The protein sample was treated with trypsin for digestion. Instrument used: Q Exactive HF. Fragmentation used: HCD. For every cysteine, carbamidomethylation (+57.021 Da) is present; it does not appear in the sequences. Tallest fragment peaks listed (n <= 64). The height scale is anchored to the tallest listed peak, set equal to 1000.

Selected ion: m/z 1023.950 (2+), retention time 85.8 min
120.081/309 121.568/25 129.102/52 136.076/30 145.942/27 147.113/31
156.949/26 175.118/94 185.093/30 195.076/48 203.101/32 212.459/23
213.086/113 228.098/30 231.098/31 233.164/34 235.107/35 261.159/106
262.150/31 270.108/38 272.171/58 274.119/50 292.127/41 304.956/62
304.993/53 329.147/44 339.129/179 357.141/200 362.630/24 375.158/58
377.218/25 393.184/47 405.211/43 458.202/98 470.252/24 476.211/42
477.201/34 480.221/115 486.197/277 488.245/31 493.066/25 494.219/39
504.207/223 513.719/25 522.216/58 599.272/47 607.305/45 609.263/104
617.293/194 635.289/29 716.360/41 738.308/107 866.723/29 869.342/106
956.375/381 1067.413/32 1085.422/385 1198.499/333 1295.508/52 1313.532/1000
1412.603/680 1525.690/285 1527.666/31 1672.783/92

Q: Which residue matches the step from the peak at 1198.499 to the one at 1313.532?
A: The residue mass of aspartate (D) is 115.027, which matches the gap of 115.033.

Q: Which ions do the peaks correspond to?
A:
175.118 → y1
262.150 → y2
393.184 → y3
480.221 → y4
609.263 → y5
738.308 → y6
869.342 → y7
956.375 → y8
1085.422 → y9
1198.499 → y10
1313.532 → y11
1412.603 → y12
1525.690 → y13
231.098 → b2
375.158 → b4
522.216 → b5
1067.413 → y9-H2O
1295.508 → y11-H2O
213.086 → b2-H2O
270.108 → b3-H2O
357.141 → b4-H2O
504.207 → b5-H2O
617.293 → b6-H2O
716.360 → b7-H2O
203.101 → a2
494.219 → a5
233.164 → int. FL-CO
235.107 → int. SF
261.159 → int. FL
274.119 → int. GSF-H2O
292.127 → int. GSF
405.211 → int. GSFL
120.081 → immonium F

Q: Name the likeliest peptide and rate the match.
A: ETGSFLVDLESMEESMSR [99%]

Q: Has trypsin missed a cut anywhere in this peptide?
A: No missed sites.